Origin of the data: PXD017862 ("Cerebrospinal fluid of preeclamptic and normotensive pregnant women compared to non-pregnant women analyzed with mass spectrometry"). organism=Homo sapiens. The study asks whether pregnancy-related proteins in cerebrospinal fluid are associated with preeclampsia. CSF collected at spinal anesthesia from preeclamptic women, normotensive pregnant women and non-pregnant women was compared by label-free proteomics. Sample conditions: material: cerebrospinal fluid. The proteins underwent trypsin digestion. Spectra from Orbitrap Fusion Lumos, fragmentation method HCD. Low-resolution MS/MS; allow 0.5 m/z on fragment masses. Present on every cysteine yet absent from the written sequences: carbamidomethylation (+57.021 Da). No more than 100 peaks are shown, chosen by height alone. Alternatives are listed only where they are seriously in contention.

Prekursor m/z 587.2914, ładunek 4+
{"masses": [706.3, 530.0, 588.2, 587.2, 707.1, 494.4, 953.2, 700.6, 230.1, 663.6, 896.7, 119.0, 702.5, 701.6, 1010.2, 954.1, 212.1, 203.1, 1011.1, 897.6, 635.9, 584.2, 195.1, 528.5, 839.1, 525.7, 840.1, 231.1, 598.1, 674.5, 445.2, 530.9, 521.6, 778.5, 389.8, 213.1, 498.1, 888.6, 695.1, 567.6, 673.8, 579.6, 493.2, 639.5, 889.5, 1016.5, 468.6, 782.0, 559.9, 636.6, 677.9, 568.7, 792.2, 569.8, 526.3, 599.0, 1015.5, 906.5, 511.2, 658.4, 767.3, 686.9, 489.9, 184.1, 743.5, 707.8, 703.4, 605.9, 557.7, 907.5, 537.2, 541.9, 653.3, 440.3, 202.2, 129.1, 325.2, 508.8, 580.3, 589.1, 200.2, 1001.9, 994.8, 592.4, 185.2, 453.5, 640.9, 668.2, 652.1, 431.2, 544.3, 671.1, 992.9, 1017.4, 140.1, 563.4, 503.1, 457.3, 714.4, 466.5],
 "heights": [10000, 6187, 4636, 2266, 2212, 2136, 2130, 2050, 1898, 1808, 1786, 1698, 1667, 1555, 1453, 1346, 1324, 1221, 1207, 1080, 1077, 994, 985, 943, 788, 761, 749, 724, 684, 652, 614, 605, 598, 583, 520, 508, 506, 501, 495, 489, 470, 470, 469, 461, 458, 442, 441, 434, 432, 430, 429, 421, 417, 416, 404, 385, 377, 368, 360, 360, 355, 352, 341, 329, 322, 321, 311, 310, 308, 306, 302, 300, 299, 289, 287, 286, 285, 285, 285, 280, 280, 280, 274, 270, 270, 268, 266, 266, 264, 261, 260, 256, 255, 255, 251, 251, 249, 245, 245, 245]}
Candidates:
1. TQPN[+0.9840]LDNCPFHDQPHLKRK: 0.65
2. TQPNLDN[+0.9840]CPFHDQPHLKRK: 0.15
3. TQ[+0.9840]PNLDNCPFHDQPHLKRK: 0.10
The fragments leave the site open.
Source protein: Cystatin-C (CST3, P01034); Position in protein: 102-120
Fragment annotation for the leading candidate: b2-18 (212.1) | b2 (230.1) | y3 (431.2) | y15^3 (635.9) | b11^2 (663.6) | y17^3 (706.3) | y6 (778.5) | y14^2 (896.7) | y7 (906.5) | y15^2 (953.2)